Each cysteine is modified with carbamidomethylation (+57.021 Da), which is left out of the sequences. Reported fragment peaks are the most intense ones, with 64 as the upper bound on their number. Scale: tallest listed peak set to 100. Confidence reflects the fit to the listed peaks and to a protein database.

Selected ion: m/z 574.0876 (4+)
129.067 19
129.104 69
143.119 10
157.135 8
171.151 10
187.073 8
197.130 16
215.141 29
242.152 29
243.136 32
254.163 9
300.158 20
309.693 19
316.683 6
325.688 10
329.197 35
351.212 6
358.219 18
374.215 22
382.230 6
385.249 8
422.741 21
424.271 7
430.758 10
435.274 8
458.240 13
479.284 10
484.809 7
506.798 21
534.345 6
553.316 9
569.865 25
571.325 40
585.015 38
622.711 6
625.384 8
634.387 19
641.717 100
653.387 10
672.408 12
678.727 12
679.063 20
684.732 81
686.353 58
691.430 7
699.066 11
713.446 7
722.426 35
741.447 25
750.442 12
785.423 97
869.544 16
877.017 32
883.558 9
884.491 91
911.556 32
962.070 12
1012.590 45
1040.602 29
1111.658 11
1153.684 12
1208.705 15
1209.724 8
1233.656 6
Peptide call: GALEGLPRPPPPVKVVVLGTPAE (98%)
PTMs: none; Formula: C106H177N27O29; Monoisotopic mass: 2292.3206 Da; Error: +0.3 ppm; Matched intensity: 41%; Protein: Xaa-Arg dipeptidase (PM20D2, Q8IYS1); Protein's organism: Homo sapiens
Assignments: 884.491 -> y_9; 1012.590 -> y_10 +K; 506.798 -> y_10++; 1111.658 -> y_11 +V; 1208.705 -> y_12 +P; 653.387 -> y_13++ +P; 750.442 -> y_15++ +PP; 877.017 -> y_17++ +PR; 585.015 -> y_17+++; 622.711 -> y_18+++ +L; 962.070 -> y_19++ +G; 641.717 -> y_19+++; 684.732 -> y_20+++ +E; 722.426 -> y_21+++ +L; 129.067 -> b_2 +GA; 242.152 -> b_3 +L; 741.447 -> y_15-H2O++; 351.212 -> internal-PRP

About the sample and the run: Source organism: Homo sapiens. The peptide ions were fragmented by HCD.